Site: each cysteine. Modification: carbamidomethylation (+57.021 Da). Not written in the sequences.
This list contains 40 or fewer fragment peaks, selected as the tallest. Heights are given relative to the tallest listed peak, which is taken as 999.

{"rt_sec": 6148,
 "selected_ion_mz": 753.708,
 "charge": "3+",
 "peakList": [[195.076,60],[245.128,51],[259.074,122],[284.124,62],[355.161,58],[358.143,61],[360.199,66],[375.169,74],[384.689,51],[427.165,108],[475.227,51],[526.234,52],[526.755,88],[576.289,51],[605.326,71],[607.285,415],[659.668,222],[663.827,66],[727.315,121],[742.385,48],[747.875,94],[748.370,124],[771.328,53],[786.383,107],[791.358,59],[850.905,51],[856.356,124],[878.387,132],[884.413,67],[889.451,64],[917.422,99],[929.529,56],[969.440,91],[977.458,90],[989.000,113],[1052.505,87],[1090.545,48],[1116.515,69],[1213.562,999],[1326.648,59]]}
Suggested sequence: RADPTDDLVSVLVSSEVDGER
Match confidence: 90%
Runners-up: QMLSVATAMIPFLEHDDANR (confidence 5%)
Mods: none; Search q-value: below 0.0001; Protein match: Steroid C26-monooxygenase (cyp142, P9WPL5); Observed mass: 2258.102 Da; Residues whose order the peaks leave open: R1-D7, V9-V11, S15-R21
Peak assignments (top candidate): 526.755 -> b10-H2O^2+ | 576.289 -> b11-H2O^2+ | 771.328 -> b7 | 791.358 -> y7 | 878.387 -> y8 | 884.413 -> b8 | 977.458 -> y9 | 1052.505 -> b10-H2O | 1090.545 -> y10
Likely co-fragmented peptide: QM(+15.99)VSVATAMIPFLEHDDANR/3 at m/z 754.36, with 360.199 -> y3 | 375.169 -> b3 | 475.227 -> y4 | 727.315 -> y6 | 856.356 -> y7 | 969.440 -> y8 | 1116.515 -> y9 | 1213.562 -> y10 | 1326.648 -> y11

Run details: Taxon: Mycobacterium tuberculosis H37Rv. Protein cleavage by trypsin. Instrument | Orbitrap Eclipse.